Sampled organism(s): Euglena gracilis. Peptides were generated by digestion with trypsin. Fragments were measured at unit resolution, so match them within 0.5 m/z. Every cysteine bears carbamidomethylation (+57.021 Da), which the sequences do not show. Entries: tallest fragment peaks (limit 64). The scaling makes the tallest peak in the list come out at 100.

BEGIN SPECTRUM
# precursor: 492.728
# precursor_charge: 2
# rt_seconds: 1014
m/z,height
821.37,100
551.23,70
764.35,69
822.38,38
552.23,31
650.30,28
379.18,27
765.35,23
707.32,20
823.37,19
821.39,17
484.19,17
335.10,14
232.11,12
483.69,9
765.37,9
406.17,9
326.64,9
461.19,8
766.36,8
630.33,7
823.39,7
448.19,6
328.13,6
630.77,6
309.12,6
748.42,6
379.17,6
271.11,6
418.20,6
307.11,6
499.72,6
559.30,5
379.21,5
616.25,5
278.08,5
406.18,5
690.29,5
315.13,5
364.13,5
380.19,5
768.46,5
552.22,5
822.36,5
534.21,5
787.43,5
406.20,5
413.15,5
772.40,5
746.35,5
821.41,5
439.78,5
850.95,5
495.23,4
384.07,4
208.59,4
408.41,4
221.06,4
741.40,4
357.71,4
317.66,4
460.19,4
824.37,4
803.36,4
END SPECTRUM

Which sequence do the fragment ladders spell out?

The precursor has m/z 492.728 and charge 2+, which gives a neutral mass of 983.441 Da.

y ladder, starting at 19.018 for water plus a proton, read from the C-terminus:
y2 232.11: +213.09 = possibly G + R, or N + V
y3 379.18: +147.07 = F
y5 551.23: +172.05 = possibly A + T, or D + G
y6 650.30: +99.07 = V
y7 707.32: +57.02 = G
y8 764.35: +57.03 = G
y9 821.37: +57.02 = G
Step from the final y ion to the whole peptide (MH+): 163.08 = Y

We read the b series from the N-terminus, starting from a proton (1.007):
b2 221.06: +220.05 = possibly G + Y
b3 278.08: +57.02 = G
b4 335.10: +57.02 = G

Sequence with mass gaps: YGGGV(172.05 Da)F(213.09 Da).

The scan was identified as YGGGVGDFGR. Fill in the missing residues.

172.05 = GD (calculated 172.048)
213.09 = GR (calculated 213.123)
Whole peptide: calculated 983.446 Da, measured 983.441.

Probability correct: 99%
Matched peaks: 221.06 b2, 232.11 y2, 278.08 b3, 307.11 a4, 335.10 b4, 379.18 y3, 406.17 a5, 483.69 precursor-H2O^2, 534.21 y5-NH3, 551.23 y5, 552.22 y5+i, 650.30 y6, 690.29 y7-NH3, 707.32 y7, 746.35 y8-H2O, 764.35 y8, 765.35 y8+i, 803.36 y9-H2O, 821.37 y9